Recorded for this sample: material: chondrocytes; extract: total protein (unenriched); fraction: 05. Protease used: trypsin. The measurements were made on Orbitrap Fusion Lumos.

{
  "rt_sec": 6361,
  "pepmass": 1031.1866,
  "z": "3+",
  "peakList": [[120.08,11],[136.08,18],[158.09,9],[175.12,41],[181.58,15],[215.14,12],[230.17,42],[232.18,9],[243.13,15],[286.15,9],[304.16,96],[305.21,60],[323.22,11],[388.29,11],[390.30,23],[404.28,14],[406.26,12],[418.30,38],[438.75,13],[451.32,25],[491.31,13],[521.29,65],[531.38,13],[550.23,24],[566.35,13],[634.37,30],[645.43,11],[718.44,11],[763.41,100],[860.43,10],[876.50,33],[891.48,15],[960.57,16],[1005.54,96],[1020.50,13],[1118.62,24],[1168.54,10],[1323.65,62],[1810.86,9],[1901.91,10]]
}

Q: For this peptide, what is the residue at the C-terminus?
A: R, arginine.

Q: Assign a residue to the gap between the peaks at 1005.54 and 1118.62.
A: The spacing comes out at 113.08. That corresponds to leucine or isoleucine (L/I), residue mass 113.08.

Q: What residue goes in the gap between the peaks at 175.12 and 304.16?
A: Measured gap 129.04 versus residue mass 129.04: a match to glutamate (E).

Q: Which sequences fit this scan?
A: (tmtpro)-TDIELEIYGMEGIPEK(tmtpro)DMDER (99%)

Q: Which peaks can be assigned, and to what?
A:
  175.12 y1
  304.16 y2
  550.23 y4
  1323.65 y8
  1810.86 y13
  406.26 b1
  521.29 b2
  634.37 b3
  763.41 b4
  876.50 b5
  1005.54 b6
  1118.62 b7
  158.09 y1-NH3
  286.15 y2-H2O
  215.14 internal IE-CO
  243.13 internal IE
  1020.50 internal PEK(tmtpro)DMD
  136.08 immonium Y
  305.21 tag ion

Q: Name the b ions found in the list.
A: b1, b2, b3, b4, b5, b6 and b7.